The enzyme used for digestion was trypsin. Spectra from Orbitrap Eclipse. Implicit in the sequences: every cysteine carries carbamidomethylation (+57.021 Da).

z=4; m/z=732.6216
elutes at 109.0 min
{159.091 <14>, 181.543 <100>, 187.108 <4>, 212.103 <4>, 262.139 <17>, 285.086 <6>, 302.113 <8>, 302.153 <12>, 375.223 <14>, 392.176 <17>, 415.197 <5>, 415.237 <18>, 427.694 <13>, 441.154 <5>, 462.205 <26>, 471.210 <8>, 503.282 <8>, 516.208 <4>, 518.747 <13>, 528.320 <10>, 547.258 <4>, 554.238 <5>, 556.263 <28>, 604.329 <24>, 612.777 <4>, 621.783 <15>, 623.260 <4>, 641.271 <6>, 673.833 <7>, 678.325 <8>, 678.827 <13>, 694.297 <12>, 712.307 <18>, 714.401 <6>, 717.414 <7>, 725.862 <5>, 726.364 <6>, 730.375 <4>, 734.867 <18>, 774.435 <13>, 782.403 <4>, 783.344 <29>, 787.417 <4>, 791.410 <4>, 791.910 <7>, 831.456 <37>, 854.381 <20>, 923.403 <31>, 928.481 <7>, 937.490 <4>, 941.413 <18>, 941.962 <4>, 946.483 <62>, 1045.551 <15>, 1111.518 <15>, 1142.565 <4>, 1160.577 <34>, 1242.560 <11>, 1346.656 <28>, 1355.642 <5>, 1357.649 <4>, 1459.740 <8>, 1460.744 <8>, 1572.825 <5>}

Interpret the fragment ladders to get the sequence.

Precursor record: m/z 732.6216 | charge 4+ | neutral mass 2926.457 Da.

In the y series, reading runs from the C-terminus and begins at water plus a proton (19.018):
y2 262.139: +243.121 = a gap that could be D + K, or R + S
y3 375.223: +113.084 = L/I
y4 503.282: +128.059 = Q
y5 604.329: +101.047 = T
y6 717.414: +113.085 = L/I
y7 774.435: +57.021 = G
y8 831.456: +57.021 = G
y9 946.483: +115.027 = D
y10 1045.551: +99.068 = V
y11 1160.577: +115.026 = D
y12 1346.656: +186.079 = W
y13 1459.740: +113.084 = L/I
y14 1572.825: +113.085 = L/I
Intact peptide (MH+) less the final y ion: 1354.64 = a gap that this step does not resolve

Take a proton (1.007) as the start and read the b series from the N-terminus:
b? 441.154: +440.147 = a gap that this step does not resolve
b? 554.238: +113.084 = L/I
b? 641.271: +87.033 = S
b? 712.307: +71.036 = A
b? 783.344: +71.037 = A
b? 854.381: +71.037 = A
b? 941.413: +87.032 = S
b? 1111.518: +170.105 = a gap that could be A + V, or G + L/I
b? 1242.560: +131.042 = M
b? 1355.642: +113.082 = L/I

The steps fix [gap 440.147]LSAAAS[gap 170.105]MLLLWDVDGGLTQL[gap 243.121], where a mass stands for residues that they leave open. Read L as L or I.

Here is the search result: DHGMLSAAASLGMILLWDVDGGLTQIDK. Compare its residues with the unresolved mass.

- DHGM: calculated 440.148, observed 440.147
- LG: calculated 170.106, observed 170.105
- DK: calculated 243.122, observed 243.121
Peptide mass: 2926.457 Da (calculated).

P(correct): 98%
Marked peaks: 159.091 -> Imm-W, 262.139 -> y2, 302.113 -> WD internal, 302.153 -> GML internal, 375.223 -> y3, 392.176 -> b8^2, 415.197 -> LWD internal, 415.237 -> LGMI internal, 427.694 -> b9^2, 441.154 -> b4, 462.205 -> b10-18^2, 471.210 -> b10^2, 503.282 -> y4, 516.208 -> WDVD internal, 518.747 -> b11-18^2, 547.258 -> b12-18^2, 554.238 -> b5, 556.263 -> b12^2, 604.329 -> y5, 612.777 -> b13-18^2, 621.783 -> b13^2, 623.260 -> b6-18, 641.271 -> b6, 673.833 -> y12^2, 678.325 -> b14^2, 678.827 -> b14^2 13C, 694.297 -> b7-18, 712.307 -> b7, 717.414 -> y6, 725.862 -> b15-18^2, 726.364 -> b15-18^2 13C, 730.375 -> y13^2, 734.867 -> b15^2, 774.435 -> y7, 782.403 -> b16-18^2, 783.344 -> b8, 791.410 -> b16^2, 791.910 -> b16^2 13C, 831.456 -> y8, 854.381 -> b9, 923.403 -> b10-18, 937.490 -> y17^2, 941.413 -> b10, 941.962 -> b18^2, 946.483 -> y9, 1045.551 -> y10, 1111.518 -> b12, 1142.565 -> y11-18, 1160.577 -> y11, 1242.560 -> b13, 1346.656 -> y12, 1355.642 -> b14, 1459.740 -> y13, 1460.744 -> y13 13C, 1572.825 -> y14